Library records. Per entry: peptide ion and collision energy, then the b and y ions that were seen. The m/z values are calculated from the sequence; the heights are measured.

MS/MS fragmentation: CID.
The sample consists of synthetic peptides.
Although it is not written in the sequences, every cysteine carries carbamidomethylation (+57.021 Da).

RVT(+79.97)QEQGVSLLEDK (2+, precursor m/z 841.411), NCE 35
moz=256.177; rel_int=15; ion=b2
moz=262.140; rel_int=27; ion=y2
moz=391.182; rel_int=22; ion=y3
moz=430.740; rel_int=1; ion=y8^2
moz=437.191; rel_int=12; ion=b3
moz=440.190; rel_int=7; ion=b7^2
moz=489.724; rel_int=2; ion=b8^2
moz=504.266; rel_int=40; ion=y4
moz=533.240; rel_int=5; ion=b9^2
moz=559.290; rel_int=4; ion=y10^2
moz=565.249; rel_int=8; ion=b4
moz=617.350; rel_int=19; ion=y5
moz=623.320; rel_int=1; ion=y11^2
moz=646.324; rel_int=1; ion=b11^2
moz=694.292; rel_int=37; ion=b5
moz=704.383; rel_int=100; ion=y6
moz=710.845; rel_int=4; ion=b12^2
moz=713.827; rel_int=2; ion=y12^2
moz=763.361; rel_int=3; ion=y13^2
moz=768.359; rel_int=5; ion=b13^2
moz=803.451; rel_int=14; ion=y7
moz=822.351; rel_int=40; ion=b6
moz=860.472; rel_int=39; ion=y8
moz=879.372; rel_int=11; ion=b7
moz=978.440; rel_int=76; ion=b8
moz=988.531; rel_int=27; ion=y9
moz=1065.472; rel_int=6; ion=b9
moz=1117.573; rel_int=40; ion=y10
moz=1178.557; rel_int=11; ion=b10
moz=1245.632; rel_int=66; ion=y11
moz=1291.641; rel_int=31; ion=b11
moz=1420.683; rel_int=37; ion=b12
moz=1426.646; rel_int=10; ion=y12
moz=1525.715; rel_int=1; ion=y13
moz=1535.710; rel_int=26; ion=b13

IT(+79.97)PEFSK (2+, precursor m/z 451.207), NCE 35
moz=234.145; rel_int=2; ion=y2
moz=295.105; rel_int=37; ion=b2
moz=304.158; rel_int=3; ion=y5^2
moz=381.213; rel_int=5; ion=y3
moz=510.256; rel_int=1; ion=y4
moz=521.201; rel_int=2; ion=b4
moz=607.309; rel_int=100; ion=y5
moz=788.323; rel_int=5; ion=y6

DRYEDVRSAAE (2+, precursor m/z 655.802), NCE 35
moz=272.135; rel_int=2; ion=b2
moz=467.723; rel_int=6; ion=b7^2
moz=511.239; rel_int=2; ion=b8^2
moz=533.268; rel_int=4; ion=y5
moz=546.757; rel_int=2; ion=b9^2
moz=564.241; rel_int=17; ion=b4
moz=582.276; rel_int=8; ion=b10^2
moz=598.289; rel_int=96; ion=y10^2
moz=632.336; rel_int=100; ion=y6
moz=679.268; rel_int=81; ion=b5
moz=747.363; rel_int=7; ion=y7
moz=778.337; rel_int=2; ion=b6
moz=876.406; rel_int=1; ion=y8
moz=1039.469; rel_int=6; ion=y9

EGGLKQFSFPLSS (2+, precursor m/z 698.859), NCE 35
moz=244.093; rel_int=4; ion=b3
moz=306.166; rel_int=3; ion=y3
moz=357.177; rel_int=2; ion=b4
moz=403.219; rel_int=72; ion=y4
moz=485.272; rel_int=2; ion=b5
moz=497.753; rel_int=2; ion=b9^2
moz=520.774; rel_int=4; ion=y9^2
moz=546.280; rel_int=16; ion=b10^2
moz=550.287; rel_int=19; ion=y5
moz=577.316; rel_int=10; ion=y10^2
moz=602.822; rel_int=34; ion=b11^2
moz=605.827; rel_int=5; ion=y11^2
moz=613.330; rel_int=8; ion=b6
moz=634.338; rel_int=11; ion=y12^2
moz=637.319; rel_int=43; ion=y6
moz=646.338; rel_int=32; ion=b12^2
moz=760.399; rel_int=14; ion=b7
moz=784.388; rel_int=7; ion=y7
moz=847.431; rel_int=14; ion=b8
moz=912.446; rel_int=8; ion=y8
moz=994.499; rel_int=100; ion=b9
moz=1040.541; rel_int=6; ion=y9
moz=1153.625; rel_int=3; ion=y10
moz=1204.636; rel_int=8; ion=b11

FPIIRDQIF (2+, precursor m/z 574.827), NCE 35
moz=166.086; rel_int=5; ion=y1
moz=245.128; rel_int=18; ion=b2
moz=279.170; rel_int=11; ion=y2
moz=358.213; rel_int=12; ion=b3
moz=371.716; rel_int=2; ion=b6^2
moz=396.224; rel_int=1; ion=y6^2
moz=407.229; rel_int=2; ion=y3
moz=435.745; rel_int=39; ion=b7^2
moz=452.766; rel_int=6; ion=y7^2
moz=471.297; rel_int=7; ion=b4
moz=492.287; rel_int=99; ion=b8^2
moz=501.293; rel_int=100; ion=y8^2
moz=522.256; rel_int=1; ion=y4
moz=627.398; rel_int=16; ion=b5
moz=678.357; rel_int=27; ion=y5
moz=742.425; rel_int=11; ion=b6
moz=791.441; rel_int=47; ion=y6
moz=870.483; rel_int=39; ion=b7
moz=904.525; rel_int=56; ion=y7
moz=983.567; rel_int=28; ion=b8
moz=1001.578; rel_int=9; ion=y8

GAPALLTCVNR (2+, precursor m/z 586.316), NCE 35
moz=175.119; rel_int=1; ion=y1
moz=226.119; rel_int=1; ion=b3
moz=289.162; rel_int=10; ion=y2
moz=297.156; rel_int=5; ion=b4
moz=388.230; rel_int=7; ion=y3
moz=410.240; rel_int=21; ion=b5
moz=473.761; rel_int=2; ion=y8^2
moz=522.287; rel_int=100; ion=y9^2
moz=523.324; rel_int=38; ion=b6
moz=548.261; rel_int=22; ion=y4
moz=557.805; rel_int=1; ion=y10^2
moz=624.372; rel_int=15; ion=b7
moz=649.309; rel_int=39; ion=y5
moz=762.393; rel_int=31; ion=y6
moz=784.402; rel_int=5; ion=b8
moz=875.477; rel_int=7; ion=y7
moz=883.471; rel_int=11; ion=b9
moz=946.514; rel_int=2; ion=y8
moz=997.514; rel_int=5; ion=b10

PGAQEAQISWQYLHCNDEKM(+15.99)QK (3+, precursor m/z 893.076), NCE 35
moz=275.171; rel_int=3; ion=y2
moz=275.655; rel_int=3; ion=y4^2
moz=354.177; rel_int=11; ion=b4
moz=422.207; rel_int=11; ion=y3
moz=454.711; rel_int=3; ion=y7^2
moz=483.220; rel_int=13; ion=b5
moz=550.302; rel_int=8; ion=y4
moz=554.257; rel_int=13; ion=b6
moz=603.255; rel_int=13; ion=y9^2
moz=659.798; rel_int=16; ion=y10^2
moz=679.344; rel_int=26; ion=y5
moz=682.315; rel_int=24; ion=b7
moz=741.329; rel_int=29; ion=y11^2
moz=794.371; rel_int=11; ion=y6
moz=795.400; rel_int=37; ion=b8
moz=805.392; rel_int=29; ion=b14^2
moz=882.432; rel_int=16; ion=b9
moz=885.407; rel_int=8; ion=b15^2
moz=898.398; rel_int=5; ion=y13^2
moz=908.414; rel_int=11; ion=y7
moz=942.428; rel_int=92; ion=b16^2
moz=998.456; rel_int=58; ion=y15^2
moz=999.942; rel_int=29; ion=b17^2
moz=1062.485; rel_int=50; ion=y16^2
moz=1064.463; rel_int=24; ion=b18^2
moz=1068.511; rel_int=24; ion=b10
moz=1098.004; rel_int=100; ion=y17^2
moz=1128.511; rel_int=24; ion=b19^2
moz=1162.525; rel_int=76; ion=y18^2
moz=1196.569; rel_int=11; ion=b11
moz=1202.028; rel_int=11; ion=b20^2
moz=1205.504; rel_int=26; ion=y9
moz=1226.555; rel_int=29; ion=y19^2
moz=1262.073; rel_int=26; ion=y20^2
moz=1266.057; rel_int=8; ion=b21^2
moz=1290.584; rel_int=29; ion=y21^2
moz=1318.588; rel_int=11; ion=y10
moz=1359.633; rel_int=8; ion=b12
moz=1472.717; rel_int=8; ion=b13
moz=1481.651; rel_int=8; ion=y11
moz=1609.776; rel_int=5; ion=b14

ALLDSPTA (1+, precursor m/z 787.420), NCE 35
moz=288.155; rel_int=55; ion=y3
moz=298.213; rel_int=4; ion=b3
moz=375.187; rel_int=25; ion=y4
moz=413.239; rel_int=3; ion=b4
moz=490.214; rel_int=14; ion=y5
moz=500.271; rel_int=100; ion=b5
moz=597.324; rel_int=11; ion=b6
moz=603.298; rel_int=30; ion=y6
moz=698.372; rel_int=37; ion=b7
moz=716.383; rel_int=2; ion=y7

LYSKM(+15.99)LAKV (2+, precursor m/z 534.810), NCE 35
moz=215.655; rel_int=5; ion=y4^2
moz=246.181; rel_int=21; ion=y2
moz=246.644; rel_int=2; ion=b4^2
moz=277.155; rel_int=30; ion=b2
moz=317.218; rel_int=8; ion=y3
moz=353.220; rel_int=1; ion=y6^2
moz=364.187; rel_int=10; ion=b3
moz=396.736; rel_int=40; ion=y7^2
moz=412.223; rel_int=4; ion=b7^2
moz=430.302; rel_int=6; ion=y4
moz=476.270; rel_int=74; ion=b8^2
moz=478.268; rel_int=45; ion=y8^2
moz=492.282; rel_int=4; ion=b4
moz=577.338; rel_int=12; ion=y5
moz=639.317; rel_int=6; ion=b5
moz=705.433; rel_int=10; ion=y6
moz=752.401; rel_int=15; ion=b6
moz=792.465; rel_int=100; ion=y7
moz=823.438; rel_int=91; ion=b7
moz=951.533; rel_int=2; ion=b8
moz=955.528; rel_int=5; ion=y8

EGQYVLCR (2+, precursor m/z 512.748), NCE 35
moz=175.119; rel_int=4; ion=y1
moz=315.130; rel_int=4; ion=b3
moz=335.150; rel_int=27; ion=y2
moz=419.716; rel_int=4; ion=y6^2
moz=448.234; rel_int=100; ion=y3
moz=478.193; rel_int=3; ion=b4
moz=547.302; rel_int=28; ion=y4
moz=577.262; rel_int=6; ion=b5
moz=690.346; rel_int=3; ion=b6
moz=710.365; rel_int=21; ion=y5